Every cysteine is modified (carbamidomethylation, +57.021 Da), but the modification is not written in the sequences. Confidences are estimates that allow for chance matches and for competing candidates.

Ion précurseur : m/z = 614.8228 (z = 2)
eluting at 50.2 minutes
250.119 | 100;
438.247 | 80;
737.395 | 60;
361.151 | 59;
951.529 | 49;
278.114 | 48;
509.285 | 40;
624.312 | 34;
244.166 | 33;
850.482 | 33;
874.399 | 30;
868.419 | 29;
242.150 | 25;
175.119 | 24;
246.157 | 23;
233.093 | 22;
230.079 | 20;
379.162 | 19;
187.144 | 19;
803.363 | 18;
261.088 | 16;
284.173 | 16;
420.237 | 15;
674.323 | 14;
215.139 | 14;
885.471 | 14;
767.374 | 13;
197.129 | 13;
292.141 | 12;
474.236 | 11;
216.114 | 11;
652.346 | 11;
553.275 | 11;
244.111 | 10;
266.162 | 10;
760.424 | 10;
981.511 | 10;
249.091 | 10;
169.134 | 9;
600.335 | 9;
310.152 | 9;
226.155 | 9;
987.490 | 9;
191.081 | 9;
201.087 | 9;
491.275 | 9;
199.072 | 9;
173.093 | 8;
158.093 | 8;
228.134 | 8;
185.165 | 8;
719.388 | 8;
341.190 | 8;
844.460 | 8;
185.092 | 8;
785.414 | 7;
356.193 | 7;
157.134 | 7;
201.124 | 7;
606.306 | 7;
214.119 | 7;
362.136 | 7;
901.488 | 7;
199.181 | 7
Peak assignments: 284.173 -> y2+ | 341.190 -> y3+ | 438.247 -> y4+ | 509.285 -> y5+ | 624.312 -> y6+ | 737.395 -> y7+ | 850.482 -> y8+ | 951.529 -> y9+ | 278.114 -> b2+ | 379.162 -> b3+ | 266.162 -> y2-H2O+ | 420.237 -> y4-H2O+ | 719.388 -> y7-H2O+ | 261.088 -> b2-NH3+ | 361.151 -> b3-H2O+ | 362.136 -> b3-NH3+ | 474.236 -> b4-H2O+ | 250.119 -> a2+ | 606.306 -> parent-NH3++ | 187.144 -> int. TI-CO | 197.129 -> int. TI-H2O | 215.139 -> int. TI | 292.141 -> int. PGH
Plausible peptides:
1. NYTILDAPGHK (prob. 99%)
Modifications: none
Molecular formula: C55H85N15O17
Matched intensity: 57%
Backbone bonds with an ion: 8 of 10
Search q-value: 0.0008
Neutral mass: 1227.631 Da
Order not fixed by the main ion series: N1-Y2, H10-K11

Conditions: Proteins were subjected to digestion with trypsin. Mass spectrometer: Q Exactive.